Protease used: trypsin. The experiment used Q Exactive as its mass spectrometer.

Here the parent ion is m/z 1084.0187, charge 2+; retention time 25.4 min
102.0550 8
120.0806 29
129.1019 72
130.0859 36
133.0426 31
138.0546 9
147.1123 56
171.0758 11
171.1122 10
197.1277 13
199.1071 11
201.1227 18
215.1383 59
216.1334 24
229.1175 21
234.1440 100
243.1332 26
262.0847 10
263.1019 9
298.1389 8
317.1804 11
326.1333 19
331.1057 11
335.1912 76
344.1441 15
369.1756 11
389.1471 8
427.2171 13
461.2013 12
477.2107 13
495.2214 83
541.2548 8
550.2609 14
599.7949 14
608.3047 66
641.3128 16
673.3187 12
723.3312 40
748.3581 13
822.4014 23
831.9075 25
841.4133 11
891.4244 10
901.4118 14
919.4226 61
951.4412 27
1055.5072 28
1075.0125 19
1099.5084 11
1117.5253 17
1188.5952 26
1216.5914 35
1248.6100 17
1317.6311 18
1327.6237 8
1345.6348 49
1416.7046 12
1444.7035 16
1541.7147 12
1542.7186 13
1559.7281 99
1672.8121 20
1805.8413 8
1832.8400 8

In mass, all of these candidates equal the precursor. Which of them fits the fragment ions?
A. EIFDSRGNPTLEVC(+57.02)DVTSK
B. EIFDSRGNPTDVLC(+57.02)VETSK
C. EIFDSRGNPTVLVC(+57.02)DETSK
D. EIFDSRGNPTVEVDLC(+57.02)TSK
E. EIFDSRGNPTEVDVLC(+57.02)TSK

Candidate D. Compare the matched b and y ions: 10 for A, 12 for B, 12 for C, 21 for D and 17 for E.

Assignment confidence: confident, 99%
Peak annotations: 147.11: y1 +K; 234.14: y2 +S; 335.19: y3 +T; 495.22: y4 +C(+57.02); 608.30: y5 +L; 723.33: y6 +D; 822.40: y7 +V; 951.44: y8 +E; 1248.61: y11 +PTV; 831.91: y15^2; 243.13: b2 +EI; 748.36: b6; 919.42: b8 +GN; 1117.53: b10 +PT; 1216.59: b11 +V; 1345.63: b12 +E; 673.32: b12^2; 1444.70: b13 +V; 1559.73: b14 +D; 1672.81: b15 +L; 1832.84: b16 +C(+57.02); 129.10: y1-H2O; 130.09: y1-NH3; 216.13: y2-H2O; 317.18: y3-H2O; 477.21: y4-H2O; 901.41: b8-H2O; 1099.51: b10-H2O; 550.26: b10-H2O^2; 599.79: b11-H2O^2; 1327.62: b12-H2O; 1541.71: b14-H2O; 102.06: a1; 215.14: a2; 891.42: a8; 1188.60: a11; 1317.63: a12; 1416.70: a13; 1075.01: parent-H2O^2; 171.11: internal PT-CO; 199.11: internal PT; 201.12: internal TV; 229.12: internal VE; 262.08: internal C(+57.02)T; 263.10: internal FD; 326.13: internal EVD-H2O; 344.14: internal EVD; 389.15: internal DLC(+57.02); 427.22: internal PTVE; 641.31: internal PTVEVD; 120.08: imm(F); 133.04: imm(C(cam)); 1542.72: b14-H2O M+1